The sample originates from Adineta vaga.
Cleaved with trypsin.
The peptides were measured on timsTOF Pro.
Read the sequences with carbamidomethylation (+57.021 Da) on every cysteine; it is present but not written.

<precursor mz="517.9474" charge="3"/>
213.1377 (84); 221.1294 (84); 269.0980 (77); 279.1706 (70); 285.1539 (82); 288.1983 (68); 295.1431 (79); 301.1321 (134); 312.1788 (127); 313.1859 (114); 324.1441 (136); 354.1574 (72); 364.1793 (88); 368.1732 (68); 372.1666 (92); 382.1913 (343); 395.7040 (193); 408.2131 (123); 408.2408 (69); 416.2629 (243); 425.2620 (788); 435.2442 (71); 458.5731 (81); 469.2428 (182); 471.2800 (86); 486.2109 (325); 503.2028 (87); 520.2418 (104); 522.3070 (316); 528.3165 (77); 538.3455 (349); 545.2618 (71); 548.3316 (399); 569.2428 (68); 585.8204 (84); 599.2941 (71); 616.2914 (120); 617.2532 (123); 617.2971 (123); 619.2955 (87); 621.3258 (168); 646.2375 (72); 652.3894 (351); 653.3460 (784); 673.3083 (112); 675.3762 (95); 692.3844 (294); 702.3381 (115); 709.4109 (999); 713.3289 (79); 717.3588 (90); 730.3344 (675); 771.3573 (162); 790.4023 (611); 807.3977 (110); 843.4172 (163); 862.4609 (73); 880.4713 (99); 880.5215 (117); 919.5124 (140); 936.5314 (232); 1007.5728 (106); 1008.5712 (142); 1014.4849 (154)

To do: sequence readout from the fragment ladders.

Precursor at m/z 517.9474 and 3+, hence neutral mass 1550.820 Da.

From the C-terminus, the y series, with water plus one proton (19.018) as its origin:
y2 312.1788: +293.1610 = a gap that could be H + R
y3 425.2620: +113.0832 = L/I
y4 538.3455: +113.0835 = L/I
y5 652.3894: +114.0439 = N
y6 709.4109: +57.0215 = G
y 936.5314: +227.1205 = a gap that could be A + R, or L/I + N, or Q + V
y 1007.5728: +71.0414 = A
Whole peptide (MH+) minus the last y ion: 544.25 = an unread stretch

Reading from the N-terminal end, the b series starts at a proton (1.007):
b 382.1913: +381.1840 = an unread stretch
b 616.2914: +234.1001 = a gap that could be A + Y, or F + S, or H + P
b 673.3083: +57.0169 = G
b 730.3344: +57.0261 = G
b 843.4172: +113.0828 = L/I
b 1014.4849: +171.0677 = a gap that could be G + N

The complement of y 1007.5728 lies 163.07 from b 382.1913: Y

Sequence with mass gaps: <gap 381.1840>YAGGLGNLL<gap 293.1610>. L stands for leucine or isoleucine, which have the same mass.

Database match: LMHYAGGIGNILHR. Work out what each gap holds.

- LMH: calculated 381.183, observed 381.1840
- HR: calculated 293.160, observed 293.1610
The peptide's calculated mass is 1550.814 Da.

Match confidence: secure, 99%
Labelled peaks:
ion	m/z
y3²⁺	213.1377
internal-IGN	285.1539
internal-HY	301.1321
y2	312.1788
b3-H2O	364.1793
internal-HYA	372.1666
b3	382.1913
y3-NH3	408.2408
y3	425.2620
y4	538.3455
y11²⁺	585.8204
b5	616.2914
y5	652.3894
b6	673.3083
y6-NH3	692.3844
a7	702.3381
y6	709.4109
b7	730.3344
b8	843.4172
y9-NH3	919.5124
y9	936.5314
y10	1007.5728
b10	1014.4849